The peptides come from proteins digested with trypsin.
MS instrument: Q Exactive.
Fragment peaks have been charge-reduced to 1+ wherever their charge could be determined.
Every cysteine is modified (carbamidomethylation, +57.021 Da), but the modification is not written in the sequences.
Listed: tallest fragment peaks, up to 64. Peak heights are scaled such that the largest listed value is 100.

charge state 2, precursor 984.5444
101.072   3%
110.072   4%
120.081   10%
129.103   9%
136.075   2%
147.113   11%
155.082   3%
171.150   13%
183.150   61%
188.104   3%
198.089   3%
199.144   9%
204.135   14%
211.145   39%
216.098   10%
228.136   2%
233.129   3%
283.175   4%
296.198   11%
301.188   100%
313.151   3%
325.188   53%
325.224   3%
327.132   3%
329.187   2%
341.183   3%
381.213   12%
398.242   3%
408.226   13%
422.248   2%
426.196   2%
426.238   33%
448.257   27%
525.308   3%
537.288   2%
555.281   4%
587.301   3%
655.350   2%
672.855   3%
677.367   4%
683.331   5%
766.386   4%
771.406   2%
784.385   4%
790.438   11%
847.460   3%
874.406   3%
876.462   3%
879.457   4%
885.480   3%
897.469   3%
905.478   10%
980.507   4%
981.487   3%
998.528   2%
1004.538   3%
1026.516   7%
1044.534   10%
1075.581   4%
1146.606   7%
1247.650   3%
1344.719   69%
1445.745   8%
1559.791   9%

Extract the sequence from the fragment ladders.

The 2+ precursor ion, m/z 984.5444, has neutral mass 1967.074 Da.

y ions, from the C-terminus, starting at water plus a proton (19.018):
y1 147.113: +128.095 = K
y2 204.135: +57.022 = G
y3 301.188: +97.053 = P
y4 448.257: +147.069 = F
y? 790.438: +342.181 = possibly R + W (order not shown)
y? 905.478: +115.040 = D
y? 1004.538: +99.060 = V
y? 1075.581: +71.043 = A
y? 1146.606: +71.025 = A
y? 1247.650: +101.044 = T
y? 1344.719: +97.069 = P
y? 1559.791: +215.072 = possibly N + T, or Q + S (order not shown)
Interval from the last y ion to the full peptide (MH+): 408.29 = a gap (residues unknown)

Reading the b ions from the N-terminus, with a proton (1.007) as the start:
b2 199.144: +198.137 = maybe V + V
b3 296.198: +97.054 = P

Joining the ladders at b 296.198 and y 1559.791: 113.10 = L/I

Putting the steps together: (198.137 Da)PL(215.072 Da)PTAAVD(342.181 Da)FPGK. This is not a full sequence. Any L could be I.

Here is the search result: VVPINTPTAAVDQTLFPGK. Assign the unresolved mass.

Gap 198.137 -> VV (198.137)
Gap 215.072 -> NT (215.091)
Gap 342.181 -> QTL (342.190)
The whole peptide comes to 1967.073 Da, against 1967.074 measured.

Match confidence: almost certain, 99%
Peak annotations: 147.11 is y1, 204.14 is y2, 301.19 is y3, 448.26 is y4, 790.44 is y7, 905.48 is y8, 1004.54 is y9, 1075.58 is y10, 1146.61 is y11, 1247.65 is y12, 1344.72 is y13, 672.86 is y13++, 1445.75 is y14, 1559.79 is y15, 885.48 is y17++, 199.14 is b2, 296.20 is b3, 129.10 is y1-H2O, 283.18 is y3-H2O, 771.41 is y15-H2O++, 876.46 is y17-H2O++, 171.15 is a2, 155.08 is int PG, 183.15 is int PI-CO, 188.10 is int NT-CO, 198.09 is int NT-H2O, 211.15 is int PI, 216.10 is int NT, 228.14 is int IN, 313.15 is int NTP, 325.19 is int PIN, 341.18 is int PTAA, 426.24 is int PINT, 555.28 is int PTAAVD, 101.07 is imm. Q, 120.08 is imm. F